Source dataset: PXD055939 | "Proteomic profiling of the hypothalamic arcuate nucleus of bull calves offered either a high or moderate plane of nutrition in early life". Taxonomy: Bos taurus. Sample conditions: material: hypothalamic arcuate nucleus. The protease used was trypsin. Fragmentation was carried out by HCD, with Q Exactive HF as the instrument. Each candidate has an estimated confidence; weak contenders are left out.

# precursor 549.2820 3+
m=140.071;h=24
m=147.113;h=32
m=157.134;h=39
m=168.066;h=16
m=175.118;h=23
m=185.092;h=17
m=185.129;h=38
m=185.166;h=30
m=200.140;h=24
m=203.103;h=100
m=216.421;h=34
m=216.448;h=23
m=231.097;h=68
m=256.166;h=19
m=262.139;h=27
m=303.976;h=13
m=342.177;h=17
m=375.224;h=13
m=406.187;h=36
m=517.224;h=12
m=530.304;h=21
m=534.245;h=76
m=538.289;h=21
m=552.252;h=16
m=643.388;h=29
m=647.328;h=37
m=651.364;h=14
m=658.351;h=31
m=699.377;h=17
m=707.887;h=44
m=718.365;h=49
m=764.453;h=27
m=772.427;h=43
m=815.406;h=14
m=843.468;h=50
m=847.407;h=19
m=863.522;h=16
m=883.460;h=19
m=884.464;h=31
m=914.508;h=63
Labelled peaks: 175.118: y1 +R; 406.187: y3 +AC(cam); 534.245: y4 +Q; 647.328: y5 +I; 718.365: y6 +A; 847.407: y7 +E; 342.177: b3 +VNQ
Assignment: VNQIGSVTEAIQAC(cam)R [99%]
Chemical formula: C67H116N22O24S
Mass error: -0.7 ppm
Share of listed intensity explained: 21%
Cleavages seen: 7 of 14
Organism: Bos taurus
Stretches of unproven order: V1-Q3, I4-T8, A13-C14
Probable second peptide in the scan: TEVSNNHVLIYLDK/3 at m/z 548.96, with 147.113: y1; 231.097: b2; 262.139: y2; 375.224: y3; 538.289: y4; 764.453: y6; 863.522: y7